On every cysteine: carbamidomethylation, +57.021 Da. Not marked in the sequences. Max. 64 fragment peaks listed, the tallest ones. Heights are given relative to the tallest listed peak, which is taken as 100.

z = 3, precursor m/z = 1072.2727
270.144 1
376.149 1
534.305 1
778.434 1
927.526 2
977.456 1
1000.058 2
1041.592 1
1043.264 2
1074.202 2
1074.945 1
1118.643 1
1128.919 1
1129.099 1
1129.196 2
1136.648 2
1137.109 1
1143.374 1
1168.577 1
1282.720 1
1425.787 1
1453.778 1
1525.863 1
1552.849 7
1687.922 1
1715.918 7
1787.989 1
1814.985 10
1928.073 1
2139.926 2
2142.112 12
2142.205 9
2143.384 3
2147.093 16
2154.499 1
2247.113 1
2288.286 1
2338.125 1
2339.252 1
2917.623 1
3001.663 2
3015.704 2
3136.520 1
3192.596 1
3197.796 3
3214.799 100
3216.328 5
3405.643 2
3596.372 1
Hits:
  TPVHVAISNQHSVIIQLLISHPNIELSVR	60%
Observed mass: 3213.796 Da
Fragment ions: {"b5": 534.31, "y8": 927.53, "b21": 2288.29, "y26": 2917.62, "prec": 3214.80}

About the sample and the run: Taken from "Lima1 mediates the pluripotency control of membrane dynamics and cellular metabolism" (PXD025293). Derived from Mus musculus. Proximity-biotinylated lysates (1 mg) digested with LysC/trypsin; biotinylated peptides enriched with anti-biotin antibody beads; C18 Stage tips; nanoElute C18 90 min gradient; timsTOF Pro positive mode PASEF. Recorded for this sample: treatment: proximity-dependent biotinylation of Lima1 interactors; extract: anti-biotin antibody enrichment of biotinylated peptides. The peptides result from digestion with trypsin. The mass spectrometer was timsTOF Pro. Peaks come from MaxQuant's processed lists, in which most multiply charged fragments are given as 1+.